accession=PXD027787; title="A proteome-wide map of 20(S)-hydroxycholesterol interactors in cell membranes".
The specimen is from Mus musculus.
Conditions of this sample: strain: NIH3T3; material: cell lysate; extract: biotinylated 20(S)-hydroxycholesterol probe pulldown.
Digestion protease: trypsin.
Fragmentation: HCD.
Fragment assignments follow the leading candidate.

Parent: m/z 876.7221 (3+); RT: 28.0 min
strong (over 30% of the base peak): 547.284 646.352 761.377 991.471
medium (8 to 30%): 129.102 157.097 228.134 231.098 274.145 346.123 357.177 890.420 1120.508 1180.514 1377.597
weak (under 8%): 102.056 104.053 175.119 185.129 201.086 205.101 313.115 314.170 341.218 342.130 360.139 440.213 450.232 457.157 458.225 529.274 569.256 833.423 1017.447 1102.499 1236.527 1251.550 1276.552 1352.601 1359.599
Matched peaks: 175.119 is y1 +R, 450.232 is y4 +TSS, 547.284 is y5 +P, 274.145 is y5^2, 646.352 is y6 +V, 761.377 is y7 +D, 890.420 is y8 +E, 991.471 is y9 +T, 1120.508 is y10 +E, 1251.550 is y11 +M, 1352.601 is y12 +T, 1236.527 is y22^2, 157.097 is b1 +(carb)-L, 228.134 is b2 +A, 357.177 is b3 +E, 458.225 is b4 +T, 1276.552 is b11, 1377.597 is b12 +T, 529.274 is y5-18, 1102.499 is y10-18, 440.213 is b4-18, 569.256 is b5-18, 1359.599 is b12-18, 129.102 is a1, 201.086 is AE internal, 231.098 is ET internal, 342.130 is ETE-18 internal, 346.123 is ETD internal, 360.139 is ETE internal, 102.056 is Imm-E, 104.053 is Imm-M
Peptide matches:
  (carb)-LAETEETDKSETMETEDVPTSSR: 90%
Modifications: carbamylation on the N-terminus | Mass error: +2.0 ppm | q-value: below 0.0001 | Protein's organism: Mus musculus | Neutral mass: 2627.144 Da | Order not fixed by the main ion series: E5-E11, T20-S22